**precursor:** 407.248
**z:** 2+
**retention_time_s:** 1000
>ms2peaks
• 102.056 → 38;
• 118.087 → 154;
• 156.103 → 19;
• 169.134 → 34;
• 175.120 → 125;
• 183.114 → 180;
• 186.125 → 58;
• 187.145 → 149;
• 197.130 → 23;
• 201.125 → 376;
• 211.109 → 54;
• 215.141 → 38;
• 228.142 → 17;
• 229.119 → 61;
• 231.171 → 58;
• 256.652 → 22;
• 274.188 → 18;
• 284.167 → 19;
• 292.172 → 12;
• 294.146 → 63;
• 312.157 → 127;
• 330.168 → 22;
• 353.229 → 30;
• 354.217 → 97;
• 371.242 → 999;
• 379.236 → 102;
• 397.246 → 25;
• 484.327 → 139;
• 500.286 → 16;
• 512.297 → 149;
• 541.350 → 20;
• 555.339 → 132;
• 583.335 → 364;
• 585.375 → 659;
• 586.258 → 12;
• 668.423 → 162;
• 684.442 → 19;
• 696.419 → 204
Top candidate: EVTIPVR [firm, 99%]
Chemical formula: C36H64N10O11 | Share of listed intensity explained: 63% | Cleavages seen: 6 of 6 | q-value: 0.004
What each peak is: 102.056 (a1+) | 169.134 (int. PV-CO) | 175.120 (y1+) | 187.145 (int. TI-CO) | 197.130 (int. PV) | 201.125 (a2+) | 211.109 (b2-H2O+) | 215.141 (int. TI) | 229.119 (b2+) | 274.188 (y2+) | 312.157 (b3-H2O+) | 330.168 (b3+) | 353.229 (y3-H2O+) | 354.217 (y3-NH3+) | 371.242 (y3+) | 484.327 (y4+) | 585.375 (y5+) | 684.442 (y6+)

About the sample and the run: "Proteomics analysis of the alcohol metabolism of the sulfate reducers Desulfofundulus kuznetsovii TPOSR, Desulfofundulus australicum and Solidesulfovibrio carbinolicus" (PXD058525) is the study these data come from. Experimental condition: material: cells; genotype: wild type; treatment: electron donor: ethanol; dose: 20 mM; medium: sulfate basal medium with cobalt and vitamin B12; time: mid-exponential phase. Enzyme: trypsin. Fragmentation: HCD; instrument: Orbitrap Exploris 480.